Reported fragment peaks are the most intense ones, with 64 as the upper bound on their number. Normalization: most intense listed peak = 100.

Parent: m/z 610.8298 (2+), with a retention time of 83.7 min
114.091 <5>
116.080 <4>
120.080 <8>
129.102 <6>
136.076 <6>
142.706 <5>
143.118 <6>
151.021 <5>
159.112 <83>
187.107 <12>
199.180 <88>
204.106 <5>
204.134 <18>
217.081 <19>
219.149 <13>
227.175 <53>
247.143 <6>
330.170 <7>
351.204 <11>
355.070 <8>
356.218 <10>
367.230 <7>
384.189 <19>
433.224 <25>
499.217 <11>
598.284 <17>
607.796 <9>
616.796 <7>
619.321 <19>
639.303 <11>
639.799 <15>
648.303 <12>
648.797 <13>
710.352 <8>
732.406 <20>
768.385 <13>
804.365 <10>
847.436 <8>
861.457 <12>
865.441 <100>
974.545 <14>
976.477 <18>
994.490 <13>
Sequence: LLEPGLVDHID, 0.99
Mods: none
Formula: C55H89N13O18
Bonds covered: 7 of 10
Measured neutral mass: 1219.645 Da
Peaks accounted for:
| m/z | ion |
|---|---|
| 199.180 | a2 |
| 227.175 | b2 |
| 356.218 | b3 |
| 384.189 | y3 |
| 433.224 | y8++ |
| 499.217 | y4 |
| 598.284 | y5 |
| 619.321 | int. PGLVDH |
| 768.385 | y7 |
| 847.436 | y8-H2O |
| 865.441 | y8 |
| 974.545 | b9 |
| 976.477 | y9-H2O |
| 994.490 | y9 |

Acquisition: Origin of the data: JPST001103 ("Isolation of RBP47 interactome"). The sample was prepared from Arabidopsis thaliana. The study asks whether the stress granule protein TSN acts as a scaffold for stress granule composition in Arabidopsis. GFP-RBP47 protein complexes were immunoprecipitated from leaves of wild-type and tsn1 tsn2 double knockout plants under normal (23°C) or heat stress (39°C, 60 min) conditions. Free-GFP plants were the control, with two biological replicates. Sample details: material: leaf; extract: anti-GFP immunoprecipitate, on-bead tryptic digest. Digestion protease: trypsin. The instrument used was LTQ Orbitrap.